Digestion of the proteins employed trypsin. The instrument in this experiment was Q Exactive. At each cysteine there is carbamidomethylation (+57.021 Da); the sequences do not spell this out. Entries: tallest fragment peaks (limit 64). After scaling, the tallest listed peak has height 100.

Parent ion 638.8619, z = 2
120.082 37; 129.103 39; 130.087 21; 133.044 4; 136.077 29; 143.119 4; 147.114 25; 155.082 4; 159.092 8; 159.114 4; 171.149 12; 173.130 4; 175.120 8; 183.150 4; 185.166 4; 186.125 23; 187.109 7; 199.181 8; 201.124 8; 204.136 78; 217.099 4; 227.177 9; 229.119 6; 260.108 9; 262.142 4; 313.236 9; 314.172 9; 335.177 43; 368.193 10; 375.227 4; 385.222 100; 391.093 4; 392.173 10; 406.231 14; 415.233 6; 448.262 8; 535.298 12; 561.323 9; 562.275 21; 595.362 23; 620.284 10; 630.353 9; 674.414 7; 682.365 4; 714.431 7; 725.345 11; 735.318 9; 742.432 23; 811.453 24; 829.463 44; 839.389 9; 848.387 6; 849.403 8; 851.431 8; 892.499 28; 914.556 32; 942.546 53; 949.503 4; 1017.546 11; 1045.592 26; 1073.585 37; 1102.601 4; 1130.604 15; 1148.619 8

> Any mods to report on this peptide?
No reportable modification.

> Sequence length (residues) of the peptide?
11 residues long.

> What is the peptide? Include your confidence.
1. RLDPLFSLMGK (0.99)

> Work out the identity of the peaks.
ion	m/z
immonium F	120.082
y1-H2O	129.103
y1-NH3	130.087
y1	147.114
SL-CO internal	173.130
y2-H2O	186.125
y2-NH3	187.109
SL internal	201.124
y2	204.136
LD internal	229.119
y3	335.177
b3-NH3	368.193
b3	385.222
b7-H2O^2	406.231
b7^2	415.233
y4	448.262
y5	535.298
b5	595.362
prec-NH3^2	630.353
y6	682.365
a6	714.431
b6	742.432
b7-H2O	811.453
b7	829.463
y8	892.499
a8	914.556
b8	942.546
a9	1045.592
b9	1073.585
y10-H2O	1102.601
b10	1130.604